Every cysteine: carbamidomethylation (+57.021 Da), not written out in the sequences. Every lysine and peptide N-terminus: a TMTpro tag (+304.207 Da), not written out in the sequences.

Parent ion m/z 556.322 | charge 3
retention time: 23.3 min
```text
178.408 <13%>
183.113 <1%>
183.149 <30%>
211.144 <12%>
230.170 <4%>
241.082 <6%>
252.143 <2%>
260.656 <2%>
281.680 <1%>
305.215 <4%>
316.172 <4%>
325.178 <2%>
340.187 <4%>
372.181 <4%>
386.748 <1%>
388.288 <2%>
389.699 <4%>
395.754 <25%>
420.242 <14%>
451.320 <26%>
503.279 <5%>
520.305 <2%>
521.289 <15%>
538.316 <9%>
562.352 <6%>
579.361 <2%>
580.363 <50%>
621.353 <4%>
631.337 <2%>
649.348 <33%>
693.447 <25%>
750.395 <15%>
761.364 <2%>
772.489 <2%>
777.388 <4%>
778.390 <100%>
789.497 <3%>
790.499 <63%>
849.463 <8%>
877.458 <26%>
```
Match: DTQEVPLEK
Confidence: 0.99
Modified residues: only the fixed ones; Formula: C61[13C]14H125N13[15N]4O24; Monoisotopic mass: 1665.9434 Da; Bonds covered: 8 of 8; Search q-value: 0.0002; Order taken from the database: none
Ion assignments:
internal PL-CO: 183.149
internal PL: 211.144
y2-H2O++: 281.680
whole tag: 305.215
internal PLE: 340.187
y4-H2O++: 386.748
y4++: 395.754
b1: 420.242
y1: 451.320
b2-H2O: 503.279
b2: 521.289
y2-H2O: 562.352
y2: 580.363
a3: 621.353
b3-H2O: 631.337
b3: 649.348
y3: 693.447
a4: 750.395
b4-NH3: 761.364
y4-H2O: 772.489
b4: 778.390
y4: 790.499
a5: 849.463
b5: 877.458

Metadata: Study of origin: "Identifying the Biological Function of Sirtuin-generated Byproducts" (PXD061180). organism=Homo sapiens. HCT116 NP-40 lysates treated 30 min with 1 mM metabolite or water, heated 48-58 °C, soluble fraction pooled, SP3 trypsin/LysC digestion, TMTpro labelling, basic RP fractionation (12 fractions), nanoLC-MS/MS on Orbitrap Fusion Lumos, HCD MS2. Sample details: strain: HCT116; material: cell lysate; extract: soluble fraction after 48-58 °C heat gradient; multiplexed treatments: water control, O-acetyl-ADP-ribose, ADP-ribose, nicotinamide, NAD, AMP (1 mM each). Protease: trypsin. Mass spectrometer: Orbitrap Fusion Lumos. Fragmentation method: HCD.